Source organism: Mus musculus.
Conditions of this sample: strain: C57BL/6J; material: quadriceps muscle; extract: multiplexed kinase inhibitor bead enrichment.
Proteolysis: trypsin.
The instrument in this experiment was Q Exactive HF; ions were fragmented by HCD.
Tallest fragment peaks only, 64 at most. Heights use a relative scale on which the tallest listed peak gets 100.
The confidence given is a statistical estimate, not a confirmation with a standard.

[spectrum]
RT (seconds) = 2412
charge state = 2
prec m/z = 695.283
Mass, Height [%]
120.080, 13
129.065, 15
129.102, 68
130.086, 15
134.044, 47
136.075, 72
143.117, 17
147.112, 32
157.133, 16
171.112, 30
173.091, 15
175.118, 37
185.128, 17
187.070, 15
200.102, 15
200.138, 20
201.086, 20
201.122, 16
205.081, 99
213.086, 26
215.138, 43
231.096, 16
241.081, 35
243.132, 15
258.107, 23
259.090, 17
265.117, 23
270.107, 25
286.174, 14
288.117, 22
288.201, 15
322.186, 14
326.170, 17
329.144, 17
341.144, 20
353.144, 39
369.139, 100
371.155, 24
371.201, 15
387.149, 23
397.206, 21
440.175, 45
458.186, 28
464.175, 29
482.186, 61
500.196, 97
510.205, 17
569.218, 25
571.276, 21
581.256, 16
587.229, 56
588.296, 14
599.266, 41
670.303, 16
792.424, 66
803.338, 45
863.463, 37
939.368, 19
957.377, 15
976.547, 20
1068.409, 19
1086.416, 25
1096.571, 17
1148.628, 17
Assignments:
m/z 134.044: y(1) +D
m/z 205.081: y(2) +A
m/z 803.338: y(8)
m/z 259.090: b(2) +EE
m/z 387.149: b(3) +Q
m/z 458.186: b(4) +A
m/z 587.229: b(5) +E
m/z 957.377: b(9)
m/z 1086.416: b(10) +E
m/z 187.070: y(2)-18
m/z 241.081: b(2)-18
m/z 369.139: b(3)-18
m/z 440.175: b(4)-18
m/z 569.218: b(5)-18
m/z 939.368: b(9)-18
m/z 1068.409: b(10)-18
m/z 231.096: a(2)
m/z 270.107: internal PDG
m/z 288.117: internal GTE
m/z 329.144: internal EQA
m/z 371.155: internal PDGT
m/z 500.196: internal PDGTE
m/z 599.266: internal PDGTEV
Suggested sequence: EEQAEPDGTEVAD
Estimated confidence: 0.99
Modified residues: none
Chemical formula: C55H84N14O28
Calculated monoisotopic mass: 1388.5579 Da
Share of listed intensity explained: 45%
Measured neutral mass: 1388.551 Da
Specificity: one end was not made by the enzyme